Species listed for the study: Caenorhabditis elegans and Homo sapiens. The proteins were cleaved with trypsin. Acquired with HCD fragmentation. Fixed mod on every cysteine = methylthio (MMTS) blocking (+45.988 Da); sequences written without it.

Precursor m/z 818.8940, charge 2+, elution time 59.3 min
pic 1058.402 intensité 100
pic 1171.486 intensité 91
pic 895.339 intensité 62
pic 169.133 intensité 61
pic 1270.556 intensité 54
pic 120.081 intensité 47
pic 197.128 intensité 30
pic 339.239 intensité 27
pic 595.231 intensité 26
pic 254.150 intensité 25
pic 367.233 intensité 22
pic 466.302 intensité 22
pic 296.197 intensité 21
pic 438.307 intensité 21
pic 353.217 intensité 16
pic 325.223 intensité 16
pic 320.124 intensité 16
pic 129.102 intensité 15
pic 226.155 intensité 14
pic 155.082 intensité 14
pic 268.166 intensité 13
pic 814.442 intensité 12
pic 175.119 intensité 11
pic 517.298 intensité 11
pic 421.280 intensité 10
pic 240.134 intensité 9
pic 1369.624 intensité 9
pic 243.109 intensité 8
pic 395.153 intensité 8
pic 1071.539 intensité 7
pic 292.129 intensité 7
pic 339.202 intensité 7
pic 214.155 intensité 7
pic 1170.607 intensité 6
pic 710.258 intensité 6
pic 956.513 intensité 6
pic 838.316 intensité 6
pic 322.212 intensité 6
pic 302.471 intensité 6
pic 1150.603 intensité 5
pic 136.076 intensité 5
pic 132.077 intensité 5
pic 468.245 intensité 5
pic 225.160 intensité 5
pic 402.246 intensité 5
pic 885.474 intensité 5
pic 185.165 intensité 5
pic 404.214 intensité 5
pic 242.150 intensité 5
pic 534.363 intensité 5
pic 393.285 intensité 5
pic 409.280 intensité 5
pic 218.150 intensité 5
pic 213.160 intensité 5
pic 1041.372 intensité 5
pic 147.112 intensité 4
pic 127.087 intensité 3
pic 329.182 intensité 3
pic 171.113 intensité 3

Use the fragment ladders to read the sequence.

Precursor at m/z 818.8940 and 2+, hence neutral mass 1635.773 Da.

The y-ion series, read from the C-terminus, with a start of 19.018 (water plus a proton):
y1 175.119: +156.101 = R
y3 395.153: +220.034 = possibly A + C(+45.99)
y5 595.231: +200.078 = possibly A + E
y6 710.258: +115.027 = D
y7 838.316: +128.058 = Q
y8 895.339: +57.023 = G
y9 1058.402: +163.063 = Y
y10 1171.486: +113.084 = L/I
y11 1270.556: +99.070 = V
y12 1369.624: +99.068 = V
Last y ion to MH+: 267.16 = a gap of unknown composition

b series, N-terminal end first, starting from the mass of a proton (1.007):
b2 171.113: +170.106 = possibly A + V, or G + L/I
b3 268.166: +97.053 = P
b4 367.233: +99.067 = V
b5 466.302: +99.069 = V

Partial sequence: (170.106 Da)PVVLYGQD(200.078 Da)(220.034 Da)R. Leu and Ile weigh the same, so both are written L.

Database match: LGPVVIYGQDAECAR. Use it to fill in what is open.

170.106 = LG (calculated 170.106)
200.078 = AE (calculated 200.080)
220.034 = C[Methylthio]A (calculated 220.034)
The peptide's calculated mass is 1635.775 Da.

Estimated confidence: very strong, 99%
Fragment assignments: 127.087: internal-GP-CO | 136.076: imm. Y | 155.082: internal-GP | 169.133: internal-PV-CO | 171.113: b2 | 175.119: y1 | 185.165: internal-VI-CO | 197.128: internal-PV | 213.160: internal-VI | 254.150: internal-GPV | 268.166: b3 | 296.197: internal-PVV | 339.239: a4 | 353.217: internal-GPVV | 367.233: b4 | 395.153: y3 | 409.280: internal-PVVI | 438.307: a5 | 466.302: b5 | 595.231: y5 | 710.258: y6 | 838.316: y7 | 895.339: y8 | 1041.372: y9-NH3 | 1058.402: y9 | 1171.486: y10 | 1270.556: y11 | 1369.624: y12